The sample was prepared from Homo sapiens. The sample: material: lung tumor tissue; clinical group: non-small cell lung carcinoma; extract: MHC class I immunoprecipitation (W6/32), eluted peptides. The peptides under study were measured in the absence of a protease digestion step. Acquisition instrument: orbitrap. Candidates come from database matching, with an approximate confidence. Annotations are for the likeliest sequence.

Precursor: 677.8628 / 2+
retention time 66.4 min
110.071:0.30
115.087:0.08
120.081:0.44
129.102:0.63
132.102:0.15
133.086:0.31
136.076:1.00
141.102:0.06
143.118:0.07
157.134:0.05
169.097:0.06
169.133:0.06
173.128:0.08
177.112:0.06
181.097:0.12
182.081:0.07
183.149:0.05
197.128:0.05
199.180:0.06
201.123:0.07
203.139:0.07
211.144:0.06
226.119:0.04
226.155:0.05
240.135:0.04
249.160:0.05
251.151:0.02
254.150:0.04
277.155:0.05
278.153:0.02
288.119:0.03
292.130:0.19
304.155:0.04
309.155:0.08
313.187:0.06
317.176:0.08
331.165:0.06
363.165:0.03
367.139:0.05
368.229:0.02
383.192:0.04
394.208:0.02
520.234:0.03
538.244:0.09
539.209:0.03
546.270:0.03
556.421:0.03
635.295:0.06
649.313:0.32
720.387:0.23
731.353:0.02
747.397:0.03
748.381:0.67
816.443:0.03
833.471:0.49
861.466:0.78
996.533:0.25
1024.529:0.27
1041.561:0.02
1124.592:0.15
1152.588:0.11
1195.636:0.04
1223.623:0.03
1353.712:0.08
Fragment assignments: [(132.10, "y1 +L"), (203.14, "y2 +A"), (538.24, "b4"), (635.30, "b5 +P"), (748.38, "b6 +I"), (861.47, "b7 +I"), (1024.53, "b8 +Y"), (1152.59, "b9 +Q"), (1223.62, "b10 +A"), (313.19, "y3-H2O"), (520.23, "b4-H2O"), (731.35, "b6-NH3"), (720.39, "a6"), (833.47, "a7"), (996.53, "a8"), (1124.59, "a9"), (1195.64, "a10"), (363.17, "int YQA"), (136.08, "Imm-Y")]
First choice: RMYSPIIYQAL [99%]
Mods: none; Formula: C63H99N15O16S; Calculated mass: 1353.7115 Da; Matched intensity: 52%; Observed mass: 1353.711 Da